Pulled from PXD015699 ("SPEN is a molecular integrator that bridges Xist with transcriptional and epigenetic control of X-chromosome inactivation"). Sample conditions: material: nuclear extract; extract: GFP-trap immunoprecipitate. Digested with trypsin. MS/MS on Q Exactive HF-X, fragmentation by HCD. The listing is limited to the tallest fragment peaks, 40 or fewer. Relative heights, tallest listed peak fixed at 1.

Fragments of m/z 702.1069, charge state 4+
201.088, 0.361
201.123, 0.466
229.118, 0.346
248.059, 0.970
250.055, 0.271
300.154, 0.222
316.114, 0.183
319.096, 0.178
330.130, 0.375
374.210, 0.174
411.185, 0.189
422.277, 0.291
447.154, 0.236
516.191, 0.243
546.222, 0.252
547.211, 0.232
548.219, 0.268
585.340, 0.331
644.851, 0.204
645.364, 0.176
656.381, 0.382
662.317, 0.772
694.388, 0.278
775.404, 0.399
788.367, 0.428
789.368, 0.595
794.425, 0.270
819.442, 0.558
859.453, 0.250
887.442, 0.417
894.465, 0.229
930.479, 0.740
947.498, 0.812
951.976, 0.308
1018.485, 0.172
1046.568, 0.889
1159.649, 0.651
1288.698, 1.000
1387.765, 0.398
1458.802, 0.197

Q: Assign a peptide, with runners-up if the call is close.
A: MSKTVDLQDAEEAVELVQYAYFKK - confident, 99%

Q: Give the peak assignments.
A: y3 at 422.277, y4 at 585.340, y5 at 656.381, y6 at 819.442, y7 at 947.498, y8 at 1046.568, y9 at 1159.649, y10 at 1288.698, y10^2 at 644.851, y11 at 1387.765, y11^2 at 694.388, y12 at 1458.802, y13^2 at 794.425, y15^2 at 894.465, y16^2 at 951.976, b6 at 662.317, b7 at 775.404, b9 at 1018.485, y7-NH3 at 930.479, int. AE at 201.088, int. TV at 201.123, int. DL at 229.118, int. EAV at 300.154, int. DAE at 316.114, int. AEE at 330.130

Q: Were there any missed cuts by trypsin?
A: Missed after K3 and K23; count 2.

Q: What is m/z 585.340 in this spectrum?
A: Identity of m/z 585.340: y4 - the last 4 residues (YFKK), charge 1+.